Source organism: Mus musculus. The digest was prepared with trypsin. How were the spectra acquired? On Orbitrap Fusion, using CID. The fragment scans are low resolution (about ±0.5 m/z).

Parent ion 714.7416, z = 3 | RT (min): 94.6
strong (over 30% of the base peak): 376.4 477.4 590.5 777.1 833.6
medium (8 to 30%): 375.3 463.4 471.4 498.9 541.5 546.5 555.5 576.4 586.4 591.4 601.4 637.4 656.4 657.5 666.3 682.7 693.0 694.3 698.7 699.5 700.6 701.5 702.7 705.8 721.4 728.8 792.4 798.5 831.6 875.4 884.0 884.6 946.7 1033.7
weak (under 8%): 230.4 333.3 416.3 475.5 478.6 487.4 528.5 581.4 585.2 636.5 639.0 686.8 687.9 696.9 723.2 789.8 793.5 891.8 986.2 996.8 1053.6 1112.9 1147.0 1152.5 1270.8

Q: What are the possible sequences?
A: (tmt)-LTHSEQALSDLQLTK(tmt)
Confidence: 0.99

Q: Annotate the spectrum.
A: 376.4 = y1; 477.4 = y2; 590.5 = y3; 831.6 = y5; 946.7 = y6; 1033.7 = y7; 581.4 = b3; 463.4 = b6²⁺; 498.9 = b7²⁺; 555.5 = b8²⁺; 656.4 = b10²⁺; 777.1 = b12²⁺; 833.6 = b13²⁺; 884.0 = b14²⁺; 700.6 = y4-H2O; 701.5 = y4-NH3; 546.5 = b8-H2O²⁺; 478.6 = y2 13C; 591.4 = y3 13C

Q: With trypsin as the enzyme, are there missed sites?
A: It has none.

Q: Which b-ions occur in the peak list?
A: b3, b6, b7, b8, b10, b12, b13 and b14.